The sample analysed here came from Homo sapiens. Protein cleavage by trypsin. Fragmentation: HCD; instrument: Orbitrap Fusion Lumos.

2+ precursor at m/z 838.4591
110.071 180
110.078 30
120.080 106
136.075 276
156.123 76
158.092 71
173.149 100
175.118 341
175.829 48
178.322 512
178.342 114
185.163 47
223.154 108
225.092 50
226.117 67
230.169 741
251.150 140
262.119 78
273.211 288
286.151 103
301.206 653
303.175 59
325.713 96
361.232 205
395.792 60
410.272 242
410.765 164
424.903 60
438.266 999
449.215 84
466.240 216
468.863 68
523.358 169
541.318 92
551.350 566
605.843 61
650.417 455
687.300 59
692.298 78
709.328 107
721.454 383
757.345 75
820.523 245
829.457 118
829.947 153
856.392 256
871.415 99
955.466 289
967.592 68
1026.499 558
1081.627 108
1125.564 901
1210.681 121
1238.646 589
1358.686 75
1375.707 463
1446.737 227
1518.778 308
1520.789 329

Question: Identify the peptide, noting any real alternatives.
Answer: (+229.16)-AHLVAVFNEYQR, secure, 99%

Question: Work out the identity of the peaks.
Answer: y1 at 175.12; y2 at 303.18; y3 at 466.24; y5 at 709.33; y6 at 856.39; y7 at 955.47; y8 at 1026.50; y9 at 1125.56; y10 at 1238.65; y11 at 1375.71; b1 at 301.21; b2 at 438.27; b3 at 551.35; b4 at 650.42; b5 at 721.45; b6 at 820.52; b6^2 at 410.77; b7 at 967.59; b8 at 1081.63; b8^2 at 541.32; b9 at 1210.68; b9^2 at 605.84; y1-17 at 158.09; y2-17 at 286.15; y3-17 at 449.22; y5-17 at 692.30; y11-17 at 1358.69; a1 at 273.21; a2 at 410.27; a3 at 523.36; parent-18^2 at 829.46; parent-17^2 at 829.95; internal-HL-28 at 223.15; internal-HL at 251.15; internal-FN at 262.12; imm. H at 110.07; imm. F at 120.08; imm. Y at 136.08; whole tag at 230.17

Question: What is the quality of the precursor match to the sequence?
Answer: With a calculated m/z of 838.4595, the error comes to -0.5 ppm.